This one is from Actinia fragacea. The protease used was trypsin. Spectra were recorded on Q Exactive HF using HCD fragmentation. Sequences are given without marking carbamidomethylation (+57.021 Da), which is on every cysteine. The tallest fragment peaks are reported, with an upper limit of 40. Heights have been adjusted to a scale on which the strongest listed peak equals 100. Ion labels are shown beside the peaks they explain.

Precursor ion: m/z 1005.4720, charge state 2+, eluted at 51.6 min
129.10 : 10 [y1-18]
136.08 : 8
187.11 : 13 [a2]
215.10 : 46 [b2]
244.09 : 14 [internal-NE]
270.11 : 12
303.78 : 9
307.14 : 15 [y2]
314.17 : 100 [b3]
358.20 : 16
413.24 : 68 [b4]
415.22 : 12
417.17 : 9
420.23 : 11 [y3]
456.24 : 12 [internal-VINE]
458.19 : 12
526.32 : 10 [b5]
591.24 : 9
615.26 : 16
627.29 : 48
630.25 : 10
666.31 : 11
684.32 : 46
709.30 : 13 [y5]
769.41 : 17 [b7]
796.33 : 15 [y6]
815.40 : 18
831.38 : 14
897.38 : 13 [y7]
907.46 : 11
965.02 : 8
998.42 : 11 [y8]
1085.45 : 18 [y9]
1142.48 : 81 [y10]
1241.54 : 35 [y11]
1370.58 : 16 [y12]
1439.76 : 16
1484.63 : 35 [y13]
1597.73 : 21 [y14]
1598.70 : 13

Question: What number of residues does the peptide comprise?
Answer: It has 18 residues.

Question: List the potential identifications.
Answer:
#1 DVVVINEVGSTTSCELCK 99%

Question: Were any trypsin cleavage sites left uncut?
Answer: No, none.

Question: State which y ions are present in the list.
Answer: y2, y3, y5, y6, y7, y8, y9, y10, y11, y12, y13 and y14.

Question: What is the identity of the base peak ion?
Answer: Peak m/z 314.17 -> b3: the first 3 residues (DVV), charge 1+.

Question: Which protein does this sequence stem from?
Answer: Prosaposin-like (LOC116306814, A0A6P8IZZ5, Actinia tenebrosa), residues 148 to 165.